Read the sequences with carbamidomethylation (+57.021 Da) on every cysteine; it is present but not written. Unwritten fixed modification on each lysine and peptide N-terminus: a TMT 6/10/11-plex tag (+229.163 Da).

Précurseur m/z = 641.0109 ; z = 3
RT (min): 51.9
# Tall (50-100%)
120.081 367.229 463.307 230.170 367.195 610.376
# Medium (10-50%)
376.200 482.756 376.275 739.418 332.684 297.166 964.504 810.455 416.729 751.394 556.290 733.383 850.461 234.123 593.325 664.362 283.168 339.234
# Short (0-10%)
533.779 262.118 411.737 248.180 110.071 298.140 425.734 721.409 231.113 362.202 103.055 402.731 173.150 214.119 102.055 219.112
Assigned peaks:
y1 +K 376.275
y2 +S 463.307
y3 +F 610.376
y4 +E 739.418
y5 +A 810.455
b1 +H 367.229
b3 +PE 593.325
b3++ 297.166
b4 +A 664.362
b4++ 332.684
b5 +S 751.394
b5++ 376.200
b6 +V 850.461
b6++ 425.734
b7 +N 964.504
b7++ 482.756
b8++ +F 556.290
y4-H2O 721.409
b5-H2O 733.383
b5-H2O++ 367.195
b6-H2O++ 416.729
a1 339.234
int. VN 214.119
int. FA 219.112
int. NF-CO 234.123
int. NF 262.118
int. PEA 298.140
immonium E 102.055
immonium H 110.071
immonium F 120.081
tag ion 230.170
Call: HPEASVNFAEFSK
Conf.: 99%
Mods: only the fixed ones
Monoisotopic mass: 1920.0147 Da
Error: -2.0 ppm
Intensity explained: 92%
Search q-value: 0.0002
From protein: High mobility group box 1a (hmgb1a, I3K4E7)
Measured neutral mass: 1920.011 Da
Residues the ladder does not order: P2-E3

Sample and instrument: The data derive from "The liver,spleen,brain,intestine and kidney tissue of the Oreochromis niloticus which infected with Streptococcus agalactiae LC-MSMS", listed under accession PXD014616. This sample is of Oreochromis niloticus niloticus origin. Sample conditions: fraction: 10. Digestion enzyme: trypsin. Instrument used: Q Exactive. Fragmentation used: HCD.